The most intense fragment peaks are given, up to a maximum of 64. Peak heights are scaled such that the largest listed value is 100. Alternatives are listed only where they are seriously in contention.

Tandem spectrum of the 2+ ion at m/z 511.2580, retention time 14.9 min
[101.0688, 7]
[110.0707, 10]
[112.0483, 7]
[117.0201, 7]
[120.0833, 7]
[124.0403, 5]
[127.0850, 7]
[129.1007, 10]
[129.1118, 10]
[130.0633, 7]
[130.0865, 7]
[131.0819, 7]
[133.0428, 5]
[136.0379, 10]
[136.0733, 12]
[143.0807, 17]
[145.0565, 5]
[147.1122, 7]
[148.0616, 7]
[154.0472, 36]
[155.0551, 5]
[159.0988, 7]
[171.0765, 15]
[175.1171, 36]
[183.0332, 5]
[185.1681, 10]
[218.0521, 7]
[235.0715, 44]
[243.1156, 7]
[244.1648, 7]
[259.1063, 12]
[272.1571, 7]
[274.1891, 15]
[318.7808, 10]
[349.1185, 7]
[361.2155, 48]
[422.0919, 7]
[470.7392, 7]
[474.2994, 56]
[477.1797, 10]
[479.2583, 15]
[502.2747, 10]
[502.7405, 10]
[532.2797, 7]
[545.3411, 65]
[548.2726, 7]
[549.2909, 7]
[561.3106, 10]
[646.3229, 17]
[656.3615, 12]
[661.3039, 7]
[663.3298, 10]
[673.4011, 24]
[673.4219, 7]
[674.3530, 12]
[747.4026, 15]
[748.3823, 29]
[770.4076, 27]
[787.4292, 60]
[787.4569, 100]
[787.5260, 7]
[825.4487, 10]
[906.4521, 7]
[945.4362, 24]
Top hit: SM[+15.9949]NQALSVR
Certainty: very high
Other candidates: none
Mods: oxidation on M2; Formula: C40H72N14O15S; Monoisotopic mass: 1020.5022 Da; Error: -0.8 ppm; Explained intensity: 44%; Backbone bonds with an ion: 7 of 8; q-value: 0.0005; Precursor neutral mass: 1020.501 Da; Residues whose order the peaks leave open: S1-M2
Labelled peaks:
  175.1171 y1
  274.1891 y2
  361.2155 y3
  474.2994 y4
  545.3411 y5
  673.4011 y6
  787.4292 y7
  235.0715 b2
  349.1185 b3
  477.1797 b4
  661.3039 b6
  656.3615 y6-NH3
  770.4076 y7-NH3
  171.0765 b2-CH4SO
  479.2583 parent-CH4SO 2+
  502.7405 parent-NH3 2+

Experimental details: In terms of species, the sample is from Cannabis sativa. Recorded for this sample: material: hypocotyl; treatment: cadmium + silicon. The proteins were cleaved with trypsin. Run on TripleTOF 6600, fragmented with CID.